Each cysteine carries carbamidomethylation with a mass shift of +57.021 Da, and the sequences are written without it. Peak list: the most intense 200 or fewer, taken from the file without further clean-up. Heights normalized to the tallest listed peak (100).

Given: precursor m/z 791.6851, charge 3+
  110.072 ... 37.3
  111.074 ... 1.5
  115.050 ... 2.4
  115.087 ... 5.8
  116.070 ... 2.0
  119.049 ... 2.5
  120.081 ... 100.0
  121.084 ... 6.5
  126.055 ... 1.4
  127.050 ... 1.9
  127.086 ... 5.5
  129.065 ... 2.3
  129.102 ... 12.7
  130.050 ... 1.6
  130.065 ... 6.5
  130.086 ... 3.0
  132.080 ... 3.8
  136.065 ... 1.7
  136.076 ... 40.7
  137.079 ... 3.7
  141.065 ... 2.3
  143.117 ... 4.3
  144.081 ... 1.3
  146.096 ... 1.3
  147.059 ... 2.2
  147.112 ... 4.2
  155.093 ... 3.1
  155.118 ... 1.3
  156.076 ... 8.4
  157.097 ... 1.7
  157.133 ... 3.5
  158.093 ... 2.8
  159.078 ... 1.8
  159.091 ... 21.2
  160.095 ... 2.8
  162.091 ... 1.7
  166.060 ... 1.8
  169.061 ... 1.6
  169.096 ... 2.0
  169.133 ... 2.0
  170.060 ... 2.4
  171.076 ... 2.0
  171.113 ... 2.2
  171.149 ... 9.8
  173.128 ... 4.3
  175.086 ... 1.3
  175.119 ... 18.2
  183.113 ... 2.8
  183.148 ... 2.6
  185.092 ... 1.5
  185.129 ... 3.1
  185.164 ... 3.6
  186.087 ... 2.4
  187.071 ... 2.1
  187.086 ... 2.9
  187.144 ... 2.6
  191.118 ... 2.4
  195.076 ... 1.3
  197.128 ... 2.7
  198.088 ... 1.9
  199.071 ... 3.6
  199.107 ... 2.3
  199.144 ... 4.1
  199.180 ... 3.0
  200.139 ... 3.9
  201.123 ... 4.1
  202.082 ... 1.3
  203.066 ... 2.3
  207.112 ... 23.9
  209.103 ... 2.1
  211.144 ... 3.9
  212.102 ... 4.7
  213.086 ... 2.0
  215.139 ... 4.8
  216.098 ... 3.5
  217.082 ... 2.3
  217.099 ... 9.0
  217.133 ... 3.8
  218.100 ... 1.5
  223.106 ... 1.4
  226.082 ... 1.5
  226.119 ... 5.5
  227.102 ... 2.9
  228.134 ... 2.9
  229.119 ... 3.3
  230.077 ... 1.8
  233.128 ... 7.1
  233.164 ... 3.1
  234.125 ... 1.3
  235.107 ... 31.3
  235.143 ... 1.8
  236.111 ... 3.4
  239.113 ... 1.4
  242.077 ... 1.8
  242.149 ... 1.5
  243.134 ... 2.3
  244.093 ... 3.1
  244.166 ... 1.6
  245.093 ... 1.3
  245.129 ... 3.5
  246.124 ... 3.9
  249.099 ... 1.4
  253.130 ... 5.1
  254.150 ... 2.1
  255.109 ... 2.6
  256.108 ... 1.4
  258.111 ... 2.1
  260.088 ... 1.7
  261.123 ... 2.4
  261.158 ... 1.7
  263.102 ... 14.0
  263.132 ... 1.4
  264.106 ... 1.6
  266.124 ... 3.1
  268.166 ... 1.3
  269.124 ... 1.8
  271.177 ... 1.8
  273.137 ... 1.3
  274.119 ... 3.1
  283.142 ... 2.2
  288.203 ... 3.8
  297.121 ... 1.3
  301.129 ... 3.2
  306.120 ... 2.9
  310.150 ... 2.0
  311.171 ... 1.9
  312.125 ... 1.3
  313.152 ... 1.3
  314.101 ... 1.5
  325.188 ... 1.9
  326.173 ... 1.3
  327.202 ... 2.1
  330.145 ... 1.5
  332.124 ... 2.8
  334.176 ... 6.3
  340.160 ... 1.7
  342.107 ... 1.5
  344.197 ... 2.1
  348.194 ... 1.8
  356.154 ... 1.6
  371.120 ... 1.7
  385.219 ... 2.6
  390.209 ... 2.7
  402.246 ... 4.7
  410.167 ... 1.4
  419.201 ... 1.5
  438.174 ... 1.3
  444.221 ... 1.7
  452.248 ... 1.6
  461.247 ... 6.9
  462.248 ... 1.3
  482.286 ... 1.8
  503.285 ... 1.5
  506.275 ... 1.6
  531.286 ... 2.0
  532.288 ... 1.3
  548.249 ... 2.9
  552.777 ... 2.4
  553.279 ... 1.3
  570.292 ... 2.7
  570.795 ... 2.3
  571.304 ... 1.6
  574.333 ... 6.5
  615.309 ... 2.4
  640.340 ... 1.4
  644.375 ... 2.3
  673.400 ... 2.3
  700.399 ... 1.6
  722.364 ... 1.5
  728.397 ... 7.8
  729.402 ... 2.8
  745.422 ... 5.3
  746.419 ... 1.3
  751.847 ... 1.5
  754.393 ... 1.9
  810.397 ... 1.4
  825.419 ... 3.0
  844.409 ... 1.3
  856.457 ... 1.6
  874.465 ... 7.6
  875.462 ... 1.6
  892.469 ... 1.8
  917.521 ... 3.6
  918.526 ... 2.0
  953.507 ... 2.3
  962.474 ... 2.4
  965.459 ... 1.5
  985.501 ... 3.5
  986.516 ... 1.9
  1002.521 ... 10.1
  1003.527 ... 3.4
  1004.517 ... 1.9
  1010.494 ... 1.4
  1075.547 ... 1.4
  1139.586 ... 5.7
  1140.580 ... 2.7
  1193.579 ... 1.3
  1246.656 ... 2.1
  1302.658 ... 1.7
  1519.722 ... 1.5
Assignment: FDFSWGDSEYHQETLENLR (prob. 99%)
Molecular formula: C106H145N27O36
Monoisotopic mass: 2372.0346 Da
Mass error: -0.5 ppm
Intensity explained: 52%
Bond coverage: 12 of 18
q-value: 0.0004
Observed mass: 2372.033 Da
Order not fixed by the main ion series: F1-D2, S4-E9
Annotation: 110.072 = imm. H | 111.074 = imm. H 13C | 120.081 = imm. F | 121.084 = imm. F 13C | 136.076 = imm. Y | 137.079 = imm. Y 13C | 158.093 = y1-NH3 | 159.091 = imm. W | 160.095 = imm. W 13C | 175.119 = y1 | 187.144 = internal-TL-CO | 197.128 = internal-TL-H2O | 199.071 = internal-SE-H2O | 200.139 = internal-NL-CO | 203.066 = internal-DS | 215.139 = internal-TL | 216.098 = internal-EN-CO | 217.082 = internal-SE | 226.082 = internal-EN-H2O | 228.134 = internal-NL | 235.107 = a2 | 236.111 = a2 13C | 242.077 = internal-GDS-H2O | 243.134 = internal-LE | 244.093 = internal-EN | 246.124 = internal-SW-CO | 256.108 = internal-SW-H2O | 260.088 = internal-GDS | 263.102 = b2 | 264.106 = b2 13C | 266.124 = internal-HQ | 271.177 = y2-NH3 | 273.137 = internal-YH-CO | 274.119 = internal-SW | 288.203 = y2 | 301.129 = internal-YH | 385.219 = y3-NH3 | 402.246 = y3 | 410.167 = b3 | 531.286 = y4 | 532.288 = y4 13C | 570.292 = y9++ | 570.795 = y9++ 13C | 644.375 = y5 | 728.397 = y6-NH3 | 729.402 = y6-NH3 13C | 745.422 = y6 | 746.419 = y6 13C | 856.457 = y7-H2O | 874.465 = y7 | 875.462 = y7 13C | 985.501 = y8-NH3 | 1002.521 = y8 | 1003.527 = y8 13C | 1139.586 = y9 | 1140.580 = y9 13C | 1302.658 = y10

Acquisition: The peptides result from digestion with trypsin. The technique used to fragment the peptides was HCD.